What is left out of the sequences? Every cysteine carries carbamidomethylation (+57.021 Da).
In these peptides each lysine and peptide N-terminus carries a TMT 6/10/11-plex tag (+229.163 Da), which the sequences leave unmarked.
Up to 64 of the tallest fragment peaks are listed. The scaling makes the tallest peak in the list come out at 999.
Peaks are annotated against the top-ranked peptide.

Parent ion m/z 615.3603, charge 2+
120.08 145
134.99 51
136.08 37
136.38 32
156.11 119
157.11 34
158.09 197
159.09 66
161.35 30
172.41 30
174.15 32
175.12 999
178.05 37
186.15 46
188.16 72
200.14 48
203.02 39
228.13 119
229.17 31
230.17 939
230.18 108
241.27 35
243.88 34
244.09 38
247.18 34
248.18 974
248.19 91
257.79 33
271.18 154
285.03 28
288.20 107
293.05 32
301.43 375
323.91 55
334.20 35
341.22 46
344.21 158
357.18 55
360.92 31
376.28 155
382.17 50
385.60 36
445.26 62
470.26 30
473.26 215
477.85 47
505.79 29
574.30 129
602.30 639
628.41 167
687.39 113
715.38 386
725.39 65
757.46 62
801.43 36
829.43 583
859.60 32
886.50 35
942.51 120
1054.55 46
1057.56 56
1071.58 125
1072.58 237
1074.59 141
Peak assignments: {"175.12": "y1+ +R", "288.20": "y2+ +L", "628.41": "y5+ +LNL", "757.46": "y6+ +E", "886.50": "y7+ +E", "344.21": "b1+ +N", "473.26": "b2+ +E", "602.30": "b3+ +E", "715.38": "b4+ +L", "829.43": "b5+ +N", "942.51": "b6+ +L", "157.11": "y1-H2O+", "158.09": "y1-NH3+", "271.18": "y2-NH3+", "445.26": "a2+", "574.30": "a3+", "687.39": "a4+", "801.43": "a5+", "200.14": "internal-LN-CO", "228.13": "internal-LN", "341.22": "internal-LNL", "357.18": "internal-ELN", "470.26": "internal-ELNL", "230.17": "tag ion"}
Likeliest peptide: NEELNLLR (99%)
Mods: only the fixed ones
Chemical formula: C50[13C]4H93N14[15N]O17
Monoisotopic mass: 1228.6978 Da
Bonds covered: 7 of 7
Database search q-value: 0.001
Organism: Mus musculus
Measured neutral mass: 1228.706 Da

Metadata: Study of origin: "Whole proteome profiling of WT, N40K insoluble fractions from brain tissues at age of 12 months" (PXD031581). Sample origin: Mus musculus. Sample details: run type: fraction series; material: hippocampus; time: 12 months of age; extract: RIPA-insoluble fraction (8 M urea, 2% SDS); tmt mix: wild type and N40K transgenic; fraction: 35. Digestion: trypsin. Acquired on Q Exactive HF with HCD.